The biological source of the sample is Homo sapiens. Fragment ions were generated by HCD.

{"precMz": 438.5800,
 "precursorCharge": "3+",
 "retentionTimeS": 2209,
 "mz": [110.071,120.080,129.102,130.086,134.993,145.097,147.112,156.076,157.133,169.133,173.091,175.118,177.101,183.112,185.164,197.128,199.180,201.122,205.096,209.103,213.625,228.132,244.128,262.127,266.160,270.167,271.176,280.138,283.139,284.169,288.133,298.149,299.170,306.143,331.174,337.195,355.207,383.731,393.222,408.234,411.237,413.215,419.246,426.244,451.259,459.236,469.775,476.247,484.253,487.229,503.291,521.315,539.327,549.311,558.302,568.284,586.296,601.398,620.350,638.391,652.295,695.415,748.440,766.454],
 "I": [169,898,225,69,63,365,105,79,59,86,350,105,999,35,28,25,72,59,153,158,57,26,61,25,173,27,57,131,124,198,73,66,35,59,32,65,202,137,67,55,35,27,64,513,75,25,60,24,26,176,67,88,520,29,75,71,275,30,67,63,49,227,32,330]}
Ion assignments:
* 177.101 = internal-GF-CO
* 120.080 = imm. F
* 539.327 = y5
* 426.244 = y4
* 145.097 = internal-TA-CO
* 173.091 = internal-TA
* 766.454 = y8
* 695.415 = y7
* 129.102 = y1-H2O
* 355.207 = y3
* 284.169 = y2
* 266.160 = y2-H2O
* 110.071 = imm. H
* 209.103 = internal-AH
* 205.096 = internal-GF
* 383.731 = y8²⁺
* 280.138 = internal-AAH
* 147.112 = y1
* 288.133 = internal-GFT-H2O
* 130.086 = y1-NH3
* 393.222 = internal-LAAH
* 337.195 = y3-H2O
* 419.246 = y9²⁺
* 638.391 = y6
* 244.128 = internal-TAA
* 469.775 = y10²⁺
* 306.143 = internal-GFT
* 213.625 = y4²⁺
* 408.234 = y4-H2O
* 299.170 = internal-AAGV
* 270.167 = y5²⁺
* 228.132 = internal-AGV
* 459.236 = b4-H2O
Putative peptide: [Carbamyl]-KGFTAAGVLAAHK (prob. 0.85); or K[Carbamyl]GFTAAGVLAAHK (prob. 0.15)
Too few site-determining ions to place the modification firmly.
Mods: carbamylation on the N-terminus
Theoretical neutral mass: 1312.7252 Da
Precursor error: -5.3 ppm
Intensity explained: 76%
Bonds covered: 10 of 12
Source protein: Pyrroline-5-carboxylate reductase 1, mitochondrial (PYCR1, P32322)
Residues: 17-29
Organism: Homo sapiens
Precursor neutral mass: 1312.718 Da
Residues the ladder does not order: K1-F3